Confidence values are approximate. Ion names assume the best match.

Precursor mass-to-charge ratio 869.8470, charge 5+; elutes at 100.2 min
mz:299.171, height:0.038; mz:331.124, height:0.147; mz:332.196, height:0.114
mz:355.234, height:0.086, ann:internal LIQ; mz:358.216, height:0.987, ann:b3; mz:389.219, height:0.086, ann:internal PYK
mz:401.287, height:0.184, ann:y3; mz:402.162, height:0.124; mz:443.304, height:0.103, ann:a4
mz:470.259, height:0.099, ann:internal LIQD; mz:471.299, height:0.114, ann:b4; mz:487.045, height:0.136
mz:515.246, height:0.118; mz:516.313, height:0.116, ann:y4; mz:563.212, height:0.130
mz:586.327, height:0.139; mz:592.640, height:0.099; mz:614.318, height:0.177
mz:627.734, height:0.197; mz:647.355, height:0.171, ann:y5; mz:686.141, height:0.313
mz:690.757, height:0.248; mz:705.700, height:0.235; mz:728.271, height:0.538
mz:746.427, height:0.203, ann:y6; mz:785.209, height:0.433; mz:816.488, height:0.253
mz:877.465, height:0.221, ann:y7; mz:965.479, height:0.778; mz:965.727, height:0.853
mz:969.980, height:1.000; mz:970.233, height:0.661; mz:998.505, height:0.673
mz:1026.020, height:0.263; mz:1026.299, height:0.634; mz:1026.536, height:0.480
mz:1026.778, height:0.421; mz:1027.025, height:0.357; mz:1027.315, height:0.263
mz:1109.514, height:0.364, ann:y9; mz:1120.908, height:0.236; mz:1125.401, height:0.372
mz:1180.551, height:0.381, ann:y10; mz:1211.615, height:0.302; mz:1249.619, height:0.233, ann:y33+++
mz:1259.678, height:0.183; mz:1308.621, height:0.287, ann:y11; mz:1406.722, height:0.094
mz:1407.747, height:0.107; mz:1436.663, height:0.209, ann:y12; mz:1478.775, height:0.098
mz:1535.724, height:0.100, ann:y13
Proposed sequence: MILIQDGSQNTNVDKPLRIIGDPYKVQQACEMVMDILR, probability 90%
Elemental formula: C187H314N52O58S4
Error: -2.7 ppm
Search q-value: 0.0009
Taxon: Mus musculus
Order not fixed by the main ion series: M1-L3, D6-K25, C30-E31, I36-R38

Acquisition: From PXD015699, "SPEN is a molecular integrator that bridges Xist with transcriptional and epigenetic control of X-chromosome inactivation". Sampled organism(s): Mus musculus. The study asks how the Xist-binding protein SPEN mediates gene silencing during X-chromosome loss of activity in mouse embryos and embryonic stem cells. Proteomics after GFP-trap pull-down from nuclear extracts was used to identify protein partners of SPEN's SPOC domain. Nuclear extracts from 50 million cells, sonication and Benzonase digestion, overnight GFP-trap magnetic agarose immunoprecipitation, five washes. Experimental condition: material: nuclear extract; extract: GFP-trap immunoprecipitate. For digestion, trypsin was used. Instrument and fragmentation method: Q Exactive HF-X, HCD.